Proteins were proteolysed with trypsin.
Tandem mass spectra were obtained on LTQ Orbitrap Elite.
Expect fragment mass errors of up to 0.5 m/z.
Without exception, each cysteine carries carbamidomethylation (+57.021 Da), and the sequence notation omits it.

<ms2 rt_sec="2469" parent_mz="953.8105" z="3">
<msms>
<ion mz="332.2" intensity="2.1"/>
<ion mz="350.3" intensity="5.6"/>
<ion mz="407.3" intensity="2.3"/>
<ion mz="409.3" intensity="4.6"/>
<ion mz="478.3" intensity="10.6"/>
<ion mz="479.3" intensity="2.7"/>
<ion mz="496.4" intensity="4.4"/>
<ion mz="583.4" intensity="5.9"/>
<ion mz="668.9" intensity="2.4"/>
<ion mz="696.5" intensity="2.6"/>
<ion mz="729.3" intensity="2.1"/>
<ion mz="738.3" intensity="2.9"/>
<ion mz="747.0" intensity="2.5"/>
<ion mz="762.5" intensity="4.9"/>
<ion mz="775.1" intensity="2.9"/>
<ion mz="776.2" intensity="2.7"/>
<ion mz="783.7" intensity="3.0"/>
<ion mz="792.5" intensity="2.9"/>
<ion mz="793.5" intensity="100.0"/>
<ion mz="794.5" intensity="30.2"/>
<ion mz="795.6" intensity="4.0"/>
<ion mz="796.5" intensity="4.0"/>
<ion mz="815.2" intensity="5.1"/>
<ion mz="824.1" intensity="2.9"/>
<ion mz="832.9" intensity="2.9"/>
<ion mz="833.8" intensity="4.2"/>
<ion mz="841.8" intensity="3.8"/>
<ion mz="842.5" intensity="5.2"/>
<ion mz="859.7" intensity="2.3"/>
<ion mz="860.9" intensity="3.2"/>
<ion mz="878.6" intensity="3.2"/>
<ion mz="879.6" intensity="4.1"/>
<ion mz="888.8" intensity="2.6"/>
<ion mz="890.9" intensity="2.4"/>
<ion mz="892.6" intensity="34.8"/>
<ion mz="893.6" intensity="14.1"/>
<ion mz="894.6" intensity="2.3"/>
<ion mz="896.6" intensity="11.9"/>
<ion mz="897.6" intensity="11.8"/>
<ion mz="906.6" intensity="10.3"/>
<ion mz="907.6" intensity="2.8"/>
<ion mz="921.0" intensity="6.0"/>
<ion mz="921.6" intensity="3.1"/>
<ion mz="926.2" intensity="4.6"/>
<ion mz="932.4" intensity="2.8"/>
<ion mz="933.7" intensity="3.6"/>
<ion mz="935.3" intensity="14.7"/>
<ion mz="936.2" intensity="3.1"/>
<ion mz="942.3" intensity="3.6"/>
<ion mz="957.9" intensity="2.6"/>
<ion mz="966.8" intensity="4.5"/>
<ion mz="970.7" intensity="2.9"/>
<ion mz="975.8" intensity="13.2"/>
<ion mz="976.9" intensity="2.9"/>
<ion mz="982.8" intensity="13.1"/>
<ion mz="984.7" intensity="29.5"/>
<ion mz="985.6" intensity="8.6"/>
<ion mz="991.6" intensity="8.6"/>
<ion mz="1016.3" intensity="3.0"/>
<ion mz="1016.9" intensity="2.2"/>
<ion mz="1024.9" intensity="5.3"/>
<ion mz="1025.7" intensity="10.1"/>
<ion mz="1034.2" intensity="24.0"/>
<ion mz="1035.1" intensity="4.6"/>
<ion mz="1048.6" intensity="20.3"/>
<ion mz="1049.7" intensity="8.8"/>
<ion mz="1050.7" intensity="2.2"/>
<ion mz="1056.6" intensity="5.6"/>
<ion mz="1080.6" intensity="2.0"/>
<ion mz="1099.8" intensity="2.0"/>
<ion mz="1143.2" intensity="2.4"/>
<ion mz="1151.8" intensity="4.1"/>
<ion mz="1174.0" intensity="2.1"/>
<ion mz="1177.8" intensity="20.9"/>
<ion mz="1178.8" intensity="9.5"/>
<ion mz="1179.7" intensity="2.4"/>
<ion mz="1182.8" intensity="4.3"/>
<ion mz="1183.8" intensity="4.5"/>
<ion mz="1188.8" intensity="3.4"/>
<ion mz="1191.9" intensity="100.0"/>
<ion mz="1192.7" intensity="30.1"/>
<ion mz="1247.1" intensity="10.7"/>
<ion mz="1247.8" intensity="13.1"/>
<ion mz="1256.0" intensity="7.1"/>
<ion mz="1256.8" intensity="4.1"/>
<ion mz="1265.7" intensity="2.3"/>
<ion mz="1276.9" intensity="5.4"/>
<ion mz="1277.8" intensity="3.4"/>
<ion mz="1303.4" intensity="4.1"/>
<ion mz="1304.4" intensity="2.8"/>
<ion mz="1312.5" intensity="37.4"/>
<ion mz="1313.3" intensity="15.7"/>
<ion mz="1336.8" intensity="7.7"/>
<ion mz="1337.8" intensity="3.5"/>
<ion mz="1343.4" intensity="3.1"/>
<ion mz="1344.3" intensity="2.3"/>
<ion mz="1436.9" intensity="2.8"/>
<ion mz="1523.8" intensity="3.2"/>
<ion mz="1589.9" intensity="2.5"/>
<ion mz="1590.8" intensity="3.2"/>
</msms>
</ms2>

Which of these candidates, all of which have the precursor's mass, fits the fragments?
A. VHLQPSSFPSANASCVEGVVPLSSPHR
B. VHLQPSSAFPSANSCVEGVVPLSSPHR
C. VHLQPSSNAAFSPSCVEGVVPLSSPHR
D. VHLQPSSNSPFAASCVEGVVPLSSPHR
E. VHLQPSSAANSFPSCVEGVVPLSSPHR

Candidate A: VHLQPSSFPSANASCVEGVVPLSSPHR. Per candidate, the matched b and y ions number 37 for A, 31 for B, 30 for C, 32 for D and 30 for E.

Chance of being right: 0.99
Assigned peaks: 409.3 = y3 | 583.4 = y5 | 696.5 = y6 | 793.5 = y7 | 892.6 = y8 | 991.6 = y9 | 1048.6 = y10 | 1177.8 = y11 | 1276.9 = y12 | 1436.9 = y13 | 1523.8 = y14 | 982.8 = y19 2+ | 1099.8 = y21 2+ | 1143.2 = y22 2+ | 1191.9 = y23 2+ | 1312.5 = y25 2+ | 350.3 = b3 | 478.3 = b4 | 896.6 = b8 | 1080.6 = b10 | 1265.7 = b12 | 1336.8 = b13 | 668.9 = b13 2+ | 792.5 = b15 2+ | 906.6 = b17 2+ | 935.3 = b18 2+ | 984.7 = b19 2+ | 1034.2 = b20 2+ | 1343.4 = b26 2+ | 975.8 = b19-H2O 2+ | 1247.1 = y24-NH3 2+ or y24-H2O 2+ | 794.5 = y7 iso1 | 893.6 = y8 iso1 | 1049.7 = y10 iso1 | 1178.8 = y11 iso1 | 1277.8 = y12 iso1 | 1337.8 = b13 iso1